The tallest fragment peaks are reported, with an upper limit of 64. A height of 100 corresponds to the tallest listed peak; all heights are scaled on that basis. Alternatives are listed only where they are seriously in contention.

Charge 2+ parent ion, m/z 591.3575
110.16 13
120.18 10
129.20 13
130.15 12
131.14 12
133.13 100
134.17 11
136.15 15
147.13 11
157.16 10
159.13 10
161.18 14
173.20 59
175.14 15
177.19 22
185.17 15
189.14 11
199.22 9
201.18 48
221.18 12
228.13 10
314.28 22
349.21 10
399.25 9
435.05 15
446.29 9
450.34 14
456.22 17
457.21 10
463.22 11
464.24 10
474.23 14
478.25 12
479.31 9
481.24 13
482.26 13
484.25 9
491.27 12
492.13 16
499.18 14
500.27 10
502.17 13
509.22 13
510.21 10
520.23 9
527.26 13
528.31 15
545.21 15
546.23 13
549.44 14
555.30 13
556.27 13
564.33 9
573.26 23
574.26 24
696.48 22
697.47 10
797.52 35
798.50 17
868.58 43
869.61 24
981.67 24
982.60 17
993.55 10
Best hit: SLLATFVFRK (confidence 0.99)
PTMs: none
Calculated mass: 1180.6968 Da
Precursor error: +3.1 ppm
Share of listed intensity explained: 37%
Bonds covered: 7 of 9
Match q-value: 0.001
Species: Trypanosoma brucei
Interpreted peaks:
- 120.18: F immonium
- 129.20: y_1-H2O+
- 147.13: y_1+
- 173.20: a_2+
- 201.18: b_2+
- 314.28: b_3+
- 435.05: y_7++
- 450.34: y_3+
- 549.44: y_4+
- 696.48: y_5+
- 697.47: y_5+ isotope
- 797.52: y_6+
- 798.50: y_6+ isotope
- 868.58: y_7+
- 869.61: y_7+ isotope
- 981.67: y_8+
- 982.60: y_8+ isotope

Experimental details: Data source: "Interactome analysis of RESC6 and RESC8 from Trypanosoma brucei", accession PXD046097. Sampled organism(s): Trypanosoma brucei. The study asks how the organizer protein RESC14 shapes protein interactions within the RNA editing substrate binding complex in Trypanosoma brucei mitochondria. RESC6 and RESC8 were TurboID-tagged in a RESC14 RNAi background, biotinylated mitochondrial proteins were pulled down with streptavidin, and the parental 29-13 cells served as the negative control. Experimental condition: strain: procyclic form 29-13; material: mitochondrial extract; extract: streptavidin pulldown of biotinylated proteins; genotype: RESC6-TurboID, RESC14 RNAi. The proteins had been digested by trypsin. For these measurements the instrument was Orbitrap Fusion Lumos and fragmentation was done by HCD. Fragment masses are of low resolution, good to about 0.5 m/z.